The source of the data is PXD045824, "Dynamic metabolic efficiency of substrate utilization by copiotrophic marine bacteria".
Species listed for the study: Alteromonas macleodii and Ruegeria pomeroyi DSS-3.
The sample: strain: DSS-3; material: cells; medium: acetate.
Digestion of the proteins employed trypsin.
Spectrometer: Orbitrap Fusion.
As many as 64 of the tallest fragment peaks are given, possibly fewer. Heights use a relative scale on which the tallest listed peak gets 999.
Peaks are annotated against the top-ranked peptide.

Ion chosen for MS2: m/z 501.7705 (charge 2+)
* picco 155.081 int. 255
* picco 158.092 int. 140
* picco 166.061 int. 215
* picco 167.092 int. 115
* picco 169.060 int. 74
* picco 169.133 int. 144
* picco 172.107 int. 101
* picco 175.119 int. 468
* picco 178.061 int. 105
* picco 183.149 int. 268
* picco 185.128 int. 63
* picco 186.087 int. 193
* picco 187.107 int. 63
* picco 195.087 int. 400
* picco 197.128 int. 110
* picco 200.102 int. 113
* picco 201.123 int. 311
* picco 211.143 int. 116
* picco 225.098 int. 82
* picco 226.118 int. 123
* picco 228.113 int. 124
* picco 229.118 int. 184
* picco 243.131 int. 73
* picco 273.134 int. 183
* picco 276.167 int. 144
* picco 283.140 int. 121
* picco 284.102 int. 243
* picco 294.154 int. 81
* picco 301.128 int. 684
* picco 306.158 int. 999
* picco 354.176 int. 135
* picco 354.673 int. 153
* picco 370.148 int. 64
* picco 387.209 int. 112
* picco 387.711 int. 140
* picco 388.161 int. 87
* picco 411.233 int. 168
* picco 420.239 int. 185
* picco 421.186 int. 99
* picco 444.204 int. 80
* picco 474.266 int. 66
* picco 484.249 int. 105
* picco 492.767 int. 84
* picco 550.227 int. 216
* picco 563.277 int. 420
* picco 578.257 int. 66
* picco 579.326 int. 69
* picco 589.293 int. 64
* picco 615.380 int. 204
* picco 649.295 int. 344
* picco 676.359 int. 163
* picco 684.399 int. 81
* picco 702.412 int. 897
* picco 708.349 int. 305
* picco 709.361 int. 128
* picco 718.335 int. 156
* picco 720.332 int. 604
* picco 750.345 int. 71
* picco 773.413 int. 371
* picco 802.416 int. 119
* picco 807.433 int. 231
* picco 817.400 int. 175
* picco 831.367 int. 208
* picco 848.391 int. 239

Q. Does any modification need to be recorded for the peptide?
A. None to report.

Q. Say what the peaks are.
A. 158.092 y1-NH3 | 175.119 y1 | 273.134 a2 | 301.128 b2 | 370.148 b3-H2O | 388.161 b3 | 411.233 y7-H2O^2 | 420.239 y7^2 | 492.767 p-H2O^2 | 615.380 y5 | 684.399 y6-H2O | 702.412 y6

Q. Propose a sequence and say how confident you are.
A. YHSLVVER
Confidence in the match: 98%
Another precursor seems to contribute: GPQAVEDMR [z=2] - 155.081 b2 | 283.140 b3 | 306.158 y2 | 354.176 b4 | 421.186 y3 | 550.227 y4 | 649.295 y5 | 720.332 y6 | 848.391 y7